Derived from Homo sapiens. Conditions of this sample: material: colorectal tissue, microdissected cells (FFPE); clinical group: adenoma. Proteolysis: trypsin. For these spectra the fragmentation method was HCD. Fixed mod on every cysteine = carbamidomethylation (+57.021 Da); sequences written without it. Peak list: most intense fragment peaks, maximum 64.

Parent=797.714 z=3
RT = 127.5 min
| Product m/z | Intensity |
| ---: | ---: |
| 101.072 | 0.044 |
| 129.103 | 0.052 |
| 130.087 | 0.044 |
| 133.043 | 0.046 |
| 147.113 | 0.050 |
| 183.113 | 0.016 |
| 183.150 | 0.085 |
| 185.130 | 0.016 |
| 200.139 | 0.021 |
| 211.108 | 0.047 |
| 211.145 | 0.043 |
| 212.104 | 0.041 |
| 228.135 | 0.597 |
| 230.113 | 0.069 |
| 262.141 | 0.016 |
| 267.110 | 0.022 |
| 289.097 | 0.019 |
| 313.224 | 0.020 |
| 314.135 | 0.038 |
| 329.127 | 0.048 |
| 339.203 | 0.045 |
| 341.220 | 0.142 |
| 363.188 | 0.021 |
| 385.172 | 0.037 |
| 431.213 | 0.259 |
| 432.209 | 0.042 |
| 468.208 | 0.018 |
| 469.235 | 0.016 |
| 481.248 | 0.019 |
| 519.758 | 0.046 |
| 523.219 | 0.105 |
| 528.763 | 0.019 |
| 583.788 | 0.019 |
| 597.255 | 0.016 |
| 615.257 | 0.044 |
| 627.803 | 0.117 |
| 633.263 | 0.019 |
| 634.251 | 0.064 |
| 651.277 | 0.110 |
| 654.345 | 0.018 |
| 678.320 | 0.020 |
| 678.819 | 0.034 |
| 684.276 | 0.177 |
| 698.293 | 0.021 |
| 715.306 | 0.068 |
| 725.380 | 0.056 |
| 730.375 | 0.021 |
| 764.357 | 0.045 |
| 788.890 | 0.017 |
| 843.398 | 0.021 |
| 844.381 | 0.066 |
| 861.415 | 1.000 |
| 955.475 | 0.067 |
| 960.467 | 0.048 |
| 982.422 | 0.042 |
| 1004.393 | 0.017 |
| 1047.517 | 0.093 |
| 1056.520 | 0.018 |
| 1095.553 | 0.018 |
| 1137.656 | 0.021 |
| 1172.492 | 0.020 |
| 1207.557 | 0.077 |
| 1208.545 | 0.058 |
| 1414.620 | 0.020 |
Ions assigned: 101.072: imm. Q, 129.103: y1-H2O, 130.087: y1-NH3, 133.043: imm. C(cam), 147.113: y1, 183.150: IP-CO internal, 200.139: a2, 211.108: b2-NH3, 211.145: IP internal, 212.104: TQ-H2O internal, 228.135: b2, 230.113: TQ internal, 262.141: y2, 289.097: QC internal, 313.224: a3, 314.135: PDT internal, 339.203: PIQ internal, 341.220: b3, 363.188: y3, 385.172: PDTA internal, 431.213: y7²⁺, 523.219: y4, 633.263: y5-H2O, 634.251: y5-NH3, 651.277: y5, 654.345: b6, 715.306: PIQCTD internal, 725.380: b7, 764.357: y6, 843.398: y7-H2O, 844.381: y7-NH3, 861.415: y7, 955.475: b9, 1047.517: y9, 1056.520: b10, 1207.557: y10, 1414.620: b13-NH3
Proposed sequence: LNIPDTATETQCSVPIQCTDK (confidence 99%)
PTMs: only the fixed ones
Formula: C98H163N27O38S2
Calculated monoisotopic mass: 2390.1094 Da
Share of listed intensity explained: 79%
Protein's organism: Homo sapiens
Measured neutral mass: 2390.120 Da
Order not fixed by the main ion series: L1-N2, P4-T6, T8-E9, S13-V14